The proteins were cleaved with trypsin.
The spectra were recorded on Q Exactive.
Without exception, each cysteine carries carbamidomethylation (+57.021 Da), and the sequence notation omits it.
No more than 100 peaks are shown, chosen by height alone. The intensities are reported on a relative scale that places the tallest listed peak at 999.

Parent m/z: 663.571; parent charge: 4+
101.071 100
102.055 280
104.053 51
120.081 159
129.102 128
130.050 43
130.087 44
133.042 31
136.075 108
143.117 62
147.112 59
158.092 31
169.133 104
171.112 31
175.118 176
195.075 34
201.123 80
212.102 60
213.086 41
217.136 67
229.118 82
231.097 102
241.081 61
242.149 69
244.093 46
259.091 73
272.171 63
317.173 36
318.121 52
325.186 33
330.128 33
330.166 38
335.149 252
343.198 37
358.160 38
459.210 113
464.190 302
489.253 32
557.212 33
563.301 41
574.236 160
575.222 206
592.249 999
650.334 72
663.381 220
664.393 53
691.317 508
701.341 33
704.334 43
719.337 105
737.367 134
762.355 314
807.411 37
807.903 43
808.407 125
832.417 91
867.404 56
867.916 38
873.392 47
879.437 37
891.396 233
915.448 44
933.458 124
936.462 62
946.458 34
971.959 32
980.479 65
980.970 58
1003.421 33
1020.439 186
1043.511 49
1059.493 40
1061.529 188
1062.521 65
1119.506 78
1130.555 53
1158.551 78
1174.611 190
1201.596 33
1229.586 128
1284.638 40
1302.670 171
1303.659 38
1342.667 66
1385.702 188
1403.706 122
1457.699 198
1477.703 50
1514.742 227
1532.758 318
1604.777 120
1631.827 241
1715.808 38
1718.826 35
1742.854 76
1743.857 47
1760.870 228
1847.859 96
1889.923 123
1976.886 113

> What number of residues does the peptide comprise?
22 residues in total.

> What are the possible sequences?
1) KKMESDLTQLQTEVEEAVQECR: 99%

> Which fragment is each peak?
592.249,y4
691.317,y5
1532.758,b13
762.355,y6
464.190,y3
102.055,E immonium
335.149,y2
1631.827,b14
891.396,y7
1760.870,b15
1514.742,b13-H2O
575.222,y4-NH3
1174.611,b10
1061.529,b9
1385.702,b12-H2O
1020.439,y8
175.118,y1
1302.670,b11
574.236,y4-H2O
129.102,b2(2+)
1889.923,b16
1403.706,b12
459.210,int TEVE
719.337,b6
231.097,int TE
101.071,Q immonium
832.417,b7
229.118,int DL
201.123,int DL-CO
1119.506,y9
1742.854,b15-H2O
259.091,int EE
242.149,int QL
936.462,b16-H2O(2+)
143.117,int AV-CO
241.081,int EE-H2O
318.121,y2-NH3
104.053,M immonium
1043.511,b9-H2O
873.392,y7-H2O
1743.857,b15-H2O isotope
807.903,b14-NH3(2+)
213.086,int TE-H2O
1059.493,y18-NH3(2+)
358.160,int EVE
330.166,int DLT
343.198,int LTQ
807.411,b14-H2O(2+)
1003.421,y8-NH3
325.186,int LTQ-H2O
330.128,int EEA
133.042,C(cam) immonium
171.112,int AV
158.092,y1-NH3

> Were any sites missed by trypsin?
Cleavage was missed after K1 and K2, for a total of 2.

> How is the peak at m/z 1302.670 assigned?
Identity of m/z 1302.670: b11 - the first 11 residues (KKMESDLTQLQ), charge 1+.

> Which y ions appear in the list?
y1, y2, y3, y4, y5, y6, y7, y8 and y9.

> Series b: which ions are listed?
b2, b6, b7, b9, b10, b11, b12, b13, b14, b15 and b16.